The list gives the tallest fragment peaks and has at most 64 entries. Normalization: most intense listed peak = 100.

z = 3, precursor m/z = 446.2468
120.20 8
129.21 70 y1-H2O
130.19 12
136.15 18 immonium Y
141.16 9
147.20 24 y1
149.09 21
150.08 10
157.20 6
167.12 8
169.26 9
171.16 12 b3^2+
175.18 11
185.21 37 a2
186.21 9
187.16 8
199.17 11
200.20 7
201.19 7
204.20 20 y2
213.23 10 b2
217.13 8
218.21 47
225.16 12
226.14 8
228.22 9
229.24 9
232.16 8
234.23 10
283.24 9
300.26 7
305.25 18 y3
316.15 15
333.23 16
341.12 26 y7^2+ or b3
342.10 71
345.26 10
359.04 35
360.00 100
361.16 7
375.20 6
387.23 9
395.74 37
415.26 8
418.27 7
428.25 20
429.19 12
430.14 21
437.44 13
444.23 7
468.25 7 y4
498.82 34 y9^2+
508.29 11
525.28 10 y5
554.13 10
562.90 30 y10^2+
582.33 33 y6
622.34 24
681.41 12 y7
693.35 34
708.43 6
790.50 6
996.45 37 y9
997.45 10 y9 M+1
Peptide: LVKPW(diox)VGGYTGK
ID confidence: strong, 90%
Competing matches: nothing close
Modified residues: dioxidation on W5 | Chemical formula: C63H97N15O17 | Theoretical neutral mass: 1335.7187 Da | Share of listed intensity explained: 35%

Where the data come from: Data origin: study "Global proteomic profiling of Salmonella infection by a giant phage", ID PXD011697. Species of origin: Salmonella phage SPN3US. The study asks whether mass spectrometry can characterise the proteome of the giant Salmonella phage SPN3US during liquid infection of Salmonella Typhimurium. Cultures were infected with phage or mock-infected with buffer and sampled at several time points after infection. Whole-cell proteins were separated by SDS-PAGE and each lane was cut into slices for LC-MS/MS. Conditions of this sample: material: cells; medium: M9CA medium with glucose. Protein cleavage by trypsin. The peptides were measured on Orbitrap Fusion Lumos. The fragment scans are low resolution (about ±0.5 m/z).